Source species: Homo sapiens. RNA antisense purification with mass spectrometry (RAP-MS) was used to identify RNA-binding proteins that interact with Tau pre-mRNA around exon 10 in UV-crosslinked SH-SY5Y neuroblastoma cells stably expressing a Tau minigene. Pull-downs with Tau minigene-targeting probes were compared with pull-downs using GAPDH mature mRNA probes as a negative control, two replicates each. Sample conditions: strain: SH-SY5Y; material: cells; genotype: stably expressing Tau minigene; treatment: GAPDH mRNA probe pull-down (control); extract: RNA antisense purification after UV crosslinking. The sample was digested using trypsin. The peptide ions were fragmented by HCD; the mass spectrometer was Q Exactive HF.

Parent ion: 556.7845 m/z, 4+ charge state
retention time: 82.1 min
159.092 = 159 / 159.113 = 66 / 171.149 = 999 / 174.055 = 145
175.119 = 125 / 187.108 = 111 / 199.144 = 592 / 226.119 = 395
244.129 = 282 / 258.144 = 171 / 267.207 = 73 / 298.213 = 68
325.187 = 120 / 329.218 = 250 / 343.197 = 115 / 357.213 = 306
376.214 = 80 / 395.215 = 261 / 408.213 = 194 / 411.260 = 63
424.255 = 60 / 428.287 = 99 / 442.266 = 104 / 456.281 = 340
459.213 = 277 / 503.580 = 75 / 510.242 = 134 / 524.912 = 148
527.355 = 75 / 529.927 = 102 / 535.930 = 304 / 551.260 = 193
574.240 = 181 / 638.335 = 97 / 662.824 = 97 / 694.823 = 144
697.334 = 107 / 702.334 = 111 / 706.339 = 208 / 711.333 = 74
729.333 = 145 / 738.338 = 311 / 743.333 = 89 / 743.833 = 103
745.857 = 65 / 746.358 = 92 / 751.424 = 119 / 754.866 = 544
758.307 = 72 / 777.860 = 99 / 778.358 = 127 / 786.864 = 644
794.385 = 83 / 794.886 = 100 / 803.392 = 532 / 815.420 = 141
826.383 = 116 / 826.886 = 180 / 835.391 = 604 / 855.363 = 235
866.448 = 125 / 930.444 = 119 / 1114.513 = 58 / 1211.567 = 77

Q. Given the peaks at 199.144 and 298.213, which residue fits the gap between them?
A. The interval measures 99.069 and matches valine (V), residue mass 99.068.

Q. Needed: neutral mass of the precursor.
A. 2223.109 Da, from (m/z − 1.00728) × 4.

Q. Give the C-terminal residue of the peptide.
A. Arginine (R)

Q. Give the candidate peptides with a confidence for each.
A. VVVSGLPPSGSWQDLKDHM(+15.99)R
Certainty: 0.99
Runners-up: n/a

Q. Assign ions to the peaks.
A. 171.15 [a2+]; 786.86 [y13++]; 835.39 [y14++]; 199.14 [b2+]; 754.87 [y13-CH4SO++]; 803.39 [y14-CH4SO++]; 738.34 [y12++]; 357.21 [int(DLK)]; 244.13 [int(KD)]; 459.21 [y3+]; 395.22 [y3-CH4SO+]; 706.34 [y12-CH4SO++]; 408.21 [y6++]; 574.24 [y4+]; 826.89 [y14-H2O++ iso1]; 258.14 [int(SGL)]; 159.09 [imm(W)]; 524.91 [y13+++]; 729.33 [y12-H2O++]; 694.82 [y11++]; 815.42 [y6+]; 510.24 [y4-CH4SO+]; 778.36 [y13-NH3++]; 175.12 [y1+]; 866.45 [y7-CH4SO+]; 930.44 [y7+]; 751.42 [y6-CH4SO+]; 826.38 [y14-H2O++]; 343.20 [int(VVSG)]; 187.11 [int(VS)]; 702.33 [y5+]; 442.27 [b5+]; 777.86 [y13-H2O++]; 638.34 [y5-CH4SO+]; 662.82 [y11-CH4SO++]; 376.21 [y6-CH4SO++]; 298.21 [b3+]; 159.11 [int(VS-CO)]; 424.26 [b5-H2O+]